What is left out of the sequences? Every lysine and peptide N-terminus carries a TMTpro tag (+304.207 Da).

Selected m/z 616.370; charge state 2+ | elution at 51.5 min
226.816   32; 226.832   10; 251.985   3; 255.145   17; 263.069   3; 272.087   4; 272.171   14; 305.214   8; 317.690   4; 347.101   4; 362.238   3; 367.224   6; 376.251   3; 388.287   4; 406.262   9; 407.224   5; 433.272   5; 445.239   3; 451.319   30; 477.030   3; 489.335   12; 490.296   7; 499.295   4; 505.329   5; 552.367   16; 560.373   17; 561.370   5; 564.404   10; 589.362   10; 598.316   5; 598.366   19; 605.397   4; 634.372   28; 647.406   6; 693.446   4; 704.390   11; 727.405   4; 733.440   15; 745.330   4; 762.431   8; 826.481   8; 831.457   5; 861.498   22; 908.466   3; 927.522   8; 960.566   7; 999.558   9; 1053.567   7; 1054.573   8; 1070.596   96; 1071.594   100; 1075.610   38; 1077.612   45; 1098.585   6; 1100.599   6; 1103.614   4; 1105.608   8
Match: TVEVQVPR 99%
Elemental formula: C48[13C]7H95N13[15N]2O16; Monoisotopic mass: 1230.7257 Da; Bonds covered: 6 of 7; Source protein: Uncharacterized protein (Bd2212, Q6ML11); Protein's organism: Bdellovibrio bacteriovorus; Observed mass: 1230.725 Da; Stretches of unproven order: P7-R8
Ion assignments: b3 (634.372) | b5 (861.498) | y5 (598.366) | y2-NH3 (255.145) | b4 (733.440) | y2 (272.171) | b1 (406.262) | y7 (826.481) | cleaved tag (305.214) | b6 (960.566) | b2 (505.329) | y6 (727.405) | y4 (499.295)

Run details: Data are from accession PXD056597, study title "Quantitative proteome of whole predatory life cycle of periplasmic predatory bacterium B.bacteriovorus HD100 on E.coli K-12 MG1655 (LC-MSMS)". Taxonomy: Bdellovibrio bacteriovorus HD100. Recorded for this sample: strain: HD100 and K-12 MG1655; material: cell pellet; genotype: wild type; medium: Ca/HEPES buffer. The proteins had been digested by trypsin. The instrument in this experiment was Orbitrap Fusion Lumos.